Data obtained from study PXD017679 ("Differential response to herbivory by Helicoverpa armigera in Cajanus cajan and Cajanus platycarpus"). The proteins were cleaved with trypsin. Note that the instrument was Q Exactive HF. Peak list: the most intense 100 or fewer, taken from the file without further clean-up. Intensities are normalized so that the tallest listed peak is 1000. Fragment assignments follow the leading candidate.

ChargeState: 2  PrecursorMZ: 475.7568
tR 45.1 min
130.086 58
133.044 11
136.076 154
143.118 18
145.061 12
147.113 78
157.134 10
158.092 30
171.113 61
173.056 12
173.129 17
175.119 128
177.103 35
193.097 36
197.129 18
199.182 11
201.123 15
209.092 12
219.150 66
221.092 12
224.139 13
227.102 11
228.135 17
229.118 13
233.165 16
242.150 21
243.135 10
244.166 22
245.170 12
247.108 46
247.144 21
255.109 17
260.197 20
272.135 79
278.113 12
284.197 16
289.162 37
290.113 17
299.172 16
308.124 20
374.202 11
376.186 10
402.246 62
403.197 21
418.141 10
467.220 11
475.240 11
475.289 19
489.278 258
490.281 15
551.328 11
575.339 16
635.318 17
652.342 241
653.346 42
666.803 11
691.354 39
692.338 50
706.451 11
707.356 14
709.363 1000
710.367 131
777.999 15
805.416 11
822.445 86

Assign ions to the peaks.
175.119 is y1 +R, 289.162 is y2 +N, 402.246 is y3 +I, 489.278 is y4 +S, 652.342 is y5 +Y, 709.363 is y6 +G, 822.445 is y7 +I, 242.150 is b3 +GAI, 299.172 is b4 +G, 158.092 is y1-NH3, 272.135 is y2-NH3, 635.318 is y5-NH3, 691.354 is y6-H2O, 692.338 is y6-NH3, 805.416 is y7-NH3, 224.139 is b3-H2O, 143.118 is int(IG-CO), 171.113 is int(IG), 173.129 is int(SI-CO), 193.097 is int(GY-CO), 201.123 is int(SI), 221.092 is int(GY), 228.135 is int(IN), 290.113 is int(GYS-H2O), 308.124 is int(GYS), 136.076 is imm. Y, 490.281 is y4 isotope, 653.346 is y5 isotope, 710.367 is y6 isotope

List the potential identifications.
GAIGYSINR
Confidence: confident

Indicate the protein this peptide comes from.
Uncharacterized protein At5g01610 family (KK1_006910, A0A151U4M9), residues 47 to 55.